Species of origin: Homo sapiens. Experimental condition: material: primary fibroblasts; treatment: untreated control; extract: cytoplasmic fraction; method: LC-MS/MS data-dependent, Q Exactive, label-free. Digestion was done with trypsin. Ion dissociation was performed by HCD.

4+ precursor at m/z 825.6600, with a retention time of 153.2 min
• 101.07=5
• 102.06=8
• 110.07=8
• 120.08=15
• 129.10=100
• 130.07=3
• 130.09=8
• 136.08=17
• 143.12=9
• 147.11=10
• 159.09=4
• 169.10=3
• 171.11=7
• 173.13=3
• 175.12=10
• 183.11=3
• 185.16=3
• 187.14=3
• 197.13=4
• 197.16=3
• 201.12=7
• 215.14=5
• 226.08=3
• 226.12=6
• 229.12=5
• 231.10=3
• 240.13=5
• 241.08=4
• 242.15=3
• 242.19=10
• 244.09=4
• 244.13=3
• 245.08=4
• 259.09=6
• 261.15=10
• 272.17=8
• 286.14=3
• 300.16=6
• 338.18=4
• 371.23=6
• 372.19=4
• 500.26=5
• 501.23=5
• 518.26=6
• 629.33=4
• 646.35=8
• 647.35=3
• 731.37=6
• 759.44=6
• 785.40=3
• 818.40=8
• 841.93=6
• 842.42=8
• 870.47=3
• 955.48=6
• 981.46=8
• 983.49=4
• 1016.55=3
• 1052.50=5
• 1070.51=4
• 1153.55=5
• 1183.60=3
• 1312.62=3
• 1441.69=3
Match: LKEEIDLLNRDLDDIEDEN(deam)EQLKQENK
Estimated confidence: about even, 40%
Also possible: LKEEIDLLN(deam)RDLDDIEDENEQLKQENK, less likely, 35%; LKEEIDLLNRDLDDIEDENEQLKQENK via the M+1 peak, less likely, 5%; LKEEIDLLNRDLDDIEDENEQ(deam)LKQENK, less likely, 5%
Source protein: PRKC apoptosis WT1 regulator protein (PAWR, Q96IZ0)
Species: Homo sapiens
Labelled peaks for the first candidate: {"imm. Q": 101.07, "imm. E": 102.06, "y1-H2O": 129.10, "y1-NH3": 130.09, "y1": 147.11, "b2": 242.19, "y2-NH3": 244.13, "y2": 261.15, "b3": 371.23, "y3-H2O": 372.19, "y4-NH3": 501.23, "y4": 518.26, "y5-NH3": 629.33, "y5": 646.35, "y6": 759.44, "b14^2": 841.93, "y7-NH3": 870.47, "y8": 1016.55}